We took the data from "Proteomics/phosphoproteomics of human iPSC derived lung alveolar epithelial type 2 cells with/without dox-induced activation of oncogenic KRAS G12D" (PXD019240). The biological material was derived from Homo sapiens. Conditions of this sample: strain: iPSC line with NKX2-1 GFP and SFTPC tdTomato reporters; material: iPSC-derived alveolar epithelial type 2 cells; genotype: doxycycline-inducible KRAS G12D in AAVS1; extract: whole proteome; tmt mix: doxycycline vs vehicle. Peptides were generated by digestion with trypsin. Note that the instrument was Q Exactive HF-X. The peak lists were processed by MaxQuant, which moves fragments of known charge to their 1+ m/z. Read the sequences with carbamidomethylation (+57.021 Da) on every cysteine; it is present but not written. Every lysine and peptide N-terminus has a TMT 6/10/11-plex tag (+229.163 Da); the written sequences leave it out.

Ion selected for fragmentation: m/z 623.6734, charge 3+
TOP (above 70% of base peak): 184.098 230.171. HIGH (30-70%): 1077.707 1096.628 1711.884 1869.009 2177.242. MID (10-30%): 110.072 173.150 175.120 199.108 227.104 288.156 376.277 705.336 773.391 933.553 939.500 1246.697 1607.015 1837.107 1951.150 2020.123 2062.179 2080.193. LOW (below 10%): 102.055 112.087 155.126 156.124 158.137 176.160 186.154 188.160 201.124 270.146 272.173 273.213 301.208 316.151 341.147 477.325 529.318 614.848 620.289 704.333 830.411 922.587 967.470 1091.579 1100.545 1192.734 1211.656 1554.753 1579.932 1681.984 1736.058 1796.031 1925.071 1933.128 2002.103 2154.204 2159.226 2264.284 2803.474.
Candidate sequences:
  AVEEDGHLKCPR [90%]
Modifications: only the fixed ones
Formula: C74[13C]8H135N21[15N]2O24S
Theoretical neutral mass: 1867.9980 Da
Precursor mass error: +0.2 ppm
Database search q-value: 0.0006
Taxon: Homo sapiens
Order not shown by the fragments: V2-E3, L8-C10
Peak labels: y1 = 175.120; y2 = 272.173; y7 = 1096.628; y8 = 1211.656; b1 = 301.208; b3 = 529.318; b5 = 773.391; b6 = 830.411; b7 = 967.470; a1 = 273.213; prec = 1869.009; E immonium = 102.055; H immonium = 110.072; R-NH3 immonium = 112.087; cleaved tag = 230.171